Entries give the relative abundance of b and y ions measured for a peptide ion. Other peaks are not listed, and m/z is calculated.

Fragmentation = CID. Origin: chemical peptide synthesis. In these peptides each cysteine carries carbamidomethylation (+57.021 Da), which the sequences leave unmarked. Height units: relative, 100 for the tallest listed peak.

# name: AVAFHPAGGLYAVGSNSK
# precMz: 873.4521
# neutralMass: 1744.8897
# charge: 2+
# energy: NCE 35
MZ	Relative	assignment
348.188	1	y3
389.218	2	b4
435.220	1	y4
492.241	10	y5
498.261	14	y10++
526.277	27	b5
542.782	2	b11++
591.310	7	y6
610.817	4	y13++
623.330	2	b6
627.835	1	b13++
656.346	1	b14++
662.347	7	y7
679.347	9	y14++
694.367	3	b7
699.862	2	b15++
751.389	6	b8
752.881	5	y15++
756.883	3	b16++
788.399	13	y16++
800.399	3	b17++
808.410	5	b9
825.410	6	y8
837.934	9	y17++
921.494	4	b10
938.494	3	y9
995.516	6	y10
1052.537	8	y11
1084.557	8	b11
1123.574	8	y12
1155.595	7	b12
1220.627	100	y13
1254.663	14	b13
1311.684	3	b14
1357.686	9	y14
1398.716	2	b15
1512.759	2	b16
1599.791	2	b17

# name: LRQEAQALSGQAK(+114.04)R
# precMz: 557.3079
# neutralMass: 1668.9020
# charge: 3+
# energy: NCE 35
MZ	Relative	assignment
175.119	4	y1
270.192	4	b2
299.669	5	b5++
308.680	4	y4++
337.191	6	y5++
363.698	10	b6++
380.707	30	y6++
398.251	4	b3
399.217	34	b7++
417.257	19	y2
437.249	18	y7++
455.759	30	b8++
472.767	10	y8++
488.294	31	y3
499.275	25	b9++
527.294	12	b4
536.797	4	y9++
572.315	1	y10++
591.815	7	b11++
598.331	11	b5
616.353	21	y4
627.333	7	b12++
673.374	68	y5
726.389	16	b6
748.402	20	b13++
760.406	100	y6
778.916	3	y13++
797.426	44	b7
873.490	12	y7
910.510	20	b8
944.527	5	y8
997.543	4	b9
1054.564	2	b10

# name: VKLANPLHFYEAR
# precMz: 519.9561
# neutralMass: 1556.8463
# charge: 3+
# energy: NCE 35
MZ	Relative	assignment
228.171	5	b2
246.156	5	y2
341.255	2	b3
412.292	7	b4
437.269	3	b8++
510.803	3	b9++
538.262	3	y4
573.788	3	y9++
609.307	15	y10++
656.856	9	b11++
665.849	100	y11++
685.330	6	y5
729.896	3	y12++
736.472	2	b7
822.389	4	y6
1032.526	1	y8

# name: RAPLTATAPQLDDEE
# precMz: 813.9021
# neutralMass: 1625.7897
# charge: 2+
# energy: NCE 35
MZ	Relative	assignment
392.130	1	y3
438.282	7	b4
507.157	3	y4
539.330	7	b5
560.827	2	b11++
610.367	16	b6
618.341	2	b12++
620.241	7	y5
675.854	5	b13++
711.415	23	b7
740.376	19	b14++
748.300	4	y6
782.452	100	b8
845.352	93	y7
879.505	2	b9
916.389	23	y8
1007.563	12	b10
1017.437	12	y9
1088.474	6	y10
1120.647	15	b11
1189.522	6	y11
1235.674	6	b12
1350.701	10	b13
1399.659	5	y13

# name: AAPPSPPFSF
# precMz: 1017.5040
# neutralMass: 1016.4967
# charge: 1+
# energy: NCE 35
MZ	Relative	assignment
594.292	13	y5
765.393	2	b8
778.377	1	y7
852.425	6	b9
875.430	100	y8

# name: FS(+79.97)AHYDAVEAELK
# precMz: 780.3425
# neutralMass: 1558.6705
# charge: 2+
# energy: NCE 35
MZ	Relative	assignment
260.197	14	y2
315.074	3	b2
344.697	2	y6++
380.216	3	y7++
389.239	6	y3
401.134	2	b6++
436.652	2	b7++
460.277	16	y4
486.187	2	b8++
519.261	3	y9++
523.170	3	b4
586.226	5	b10++
587.791	100	y10++
589.319	29	y5
623.309	42	y11++
686.233	90	b5
688.388	13	y6
707.290	24	b12++
759.425	23	y7
801.260	4	b6
872.297	7	b7
874.452	29	y8
971.366	6	b8
1037.515	37	y9
1100.408	5	b9
1171.446	4	b10
1174.574	11	y10
1245.611	2	y11
1300.488	10	b11
1412.609	2	y12
1413.572	5	b12

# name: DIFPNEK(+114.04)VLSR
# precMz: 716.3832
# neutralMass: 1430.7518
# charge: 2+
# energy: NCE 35
MZ	Relative	assignment
229.118	2	b2
262.151	5	y2
375.235	4	y3
376.187	3	b3
423.246	3	y6++
473.239	3	b4
474.303	5	y4
479.735	2	b7++
480.267	3	y7++
529.269	100	b8++
585.811	9	b9++
602.328	59	y9++
658.870	9	y10++
845.484	3	y6
958.463	21	b7
959.527	13	y7
1056.580	29	y8
1057.531	11	b8
1170.615	5	b9
1203.648	3	y9
1257.647	2	b10

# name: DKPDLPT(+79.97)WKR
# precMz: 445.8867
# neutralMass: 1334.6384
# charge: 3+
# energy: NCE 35
MZ	Relative	assignment
171.095	1	b3++
175.119	3	y1
244.129	8	b2
245.150	9	y3++
303.214	2	y2
333.676	1	b6++
335.657	7	y4++
341.182	1	b3
384.184	8	y5++
424.184	3	b7++
440.726	3	y6++
456.209	17	b4
489.293	4	y3
498.239	47	y7++
517.223	1	b8++
546.766	100	y8++
569.293	11	b5
581.271	1	b9++
670.307	2	y4
767.360	2	y5